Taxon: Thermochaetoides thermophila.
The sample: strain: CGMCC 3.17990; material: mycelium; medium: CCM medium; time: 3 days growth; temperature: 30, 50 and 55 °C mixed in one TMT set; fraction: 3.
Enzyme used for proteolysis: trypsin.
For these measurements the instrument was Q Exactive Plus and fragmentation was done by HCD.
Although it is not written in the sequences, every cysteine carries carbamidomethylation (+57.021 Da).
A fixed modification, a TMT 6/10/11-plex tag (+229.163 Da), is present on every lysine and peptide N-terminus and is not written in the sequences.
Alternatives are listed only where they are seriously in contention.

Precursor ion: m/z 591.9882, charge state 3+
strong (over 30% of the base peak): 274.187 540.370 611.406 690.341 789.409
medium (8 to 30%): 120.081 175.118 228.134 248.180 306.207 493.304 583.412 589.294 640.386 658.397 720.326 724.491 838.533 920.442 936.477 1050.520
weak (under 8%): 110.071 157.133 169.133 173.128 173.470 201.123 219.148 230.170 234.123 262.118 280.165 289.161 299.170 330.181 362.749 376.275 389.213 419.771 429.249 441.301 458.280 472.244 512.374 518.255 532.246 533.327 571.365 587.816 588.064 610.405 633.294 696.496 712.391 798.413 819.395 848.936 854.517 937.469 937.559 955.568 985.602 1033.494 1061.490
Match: LDLSPVTVSTNNER (firm)
Modified residues: only the fixed ones; Calculated mass: 1772.9471 Da; Precursor mass error: -2.5 ppm; Explained intensity: 19%; From protein: CMP/dCMP-type deaminase domain-containing protein (CTHT_0044570, G0S951); Protein positions: 45-58
Identified fragments:
y1	175.12
y4	532.25
y5	633.29
y6	720.33
y7	819.40
y8	920.44
b2	458.28
b3	571.37
b4	658.40
b6	854.52
b7	955.57
b4-H2O	640.39
b7-H2O	937.56
tag ion	230.17